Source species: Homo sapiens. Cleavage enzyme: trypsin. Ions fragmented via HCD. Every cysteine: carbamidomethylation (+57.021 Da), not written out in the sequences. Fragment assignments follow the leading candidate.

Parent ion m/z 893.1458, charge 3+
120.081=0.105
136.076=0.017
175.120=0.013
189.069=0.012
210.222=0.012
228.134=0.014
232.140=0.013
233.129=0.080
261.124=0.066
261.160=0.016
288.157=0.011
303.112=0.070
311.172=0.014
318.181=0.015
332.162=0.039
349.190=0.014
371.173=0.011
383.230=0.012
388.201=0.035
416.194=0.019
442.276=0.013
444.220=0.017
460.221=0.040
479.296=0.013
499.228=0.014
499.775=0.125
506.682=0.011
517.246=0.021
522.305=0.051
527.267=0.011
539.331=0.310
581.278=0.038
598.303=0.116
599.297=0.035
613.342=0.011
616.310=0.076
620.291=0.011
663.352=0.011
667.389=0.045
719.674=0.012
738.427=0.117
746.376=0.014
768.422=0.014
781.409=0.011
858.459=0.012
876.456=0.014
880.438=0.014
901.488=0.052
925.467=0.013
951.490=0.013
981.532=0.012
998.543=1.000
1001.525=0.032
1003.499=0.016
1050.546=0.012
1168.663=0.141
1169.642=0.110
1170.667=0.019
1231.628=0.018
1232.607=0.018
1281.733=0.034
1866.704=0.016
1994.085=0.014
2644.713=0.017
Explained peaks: 998.543 -> y9 | 539.331 -> y5 | 499.775 -> y9^2+ | 738.427 -> y7 | 598.303 -> b6-H2O | 120.081 -> imm F | 233.129 -> PY-CO internal | 616.310 -> b6 | 303.112 -> b3 | 261.124 -> PY internal | 901.488 -> y8 | 522.305 -> y5-NH3 | 667.389 -> y6 | 460.221 -> MNLT internal | 332.162 -> PYA internal | 388.201 -> a4 | 1281.733 -> y12 | 517.246 -> b5 | 416.194 -> b4 | 1232.607 -> b13-NH3 | 1231.628 -> b13-H2O | 136.076 -> imm Y | 261.160 -> FL internal | 318.181 -> FLG internal | 228.134 -> NL internal | 499.228 -> b5-H2O | 175.120 -> y1 | 442.276 -> y4 | 232.140 -> y2 | 189.069 -> b2
Candidate peptides:
1. GMNLTVFGGTVTAFLGIPYAQPPLGR [99%]
Formula: C124H193N31O33S
Calculated mass: 2676.4098 Da
Precursor mass error: +2.2 ppm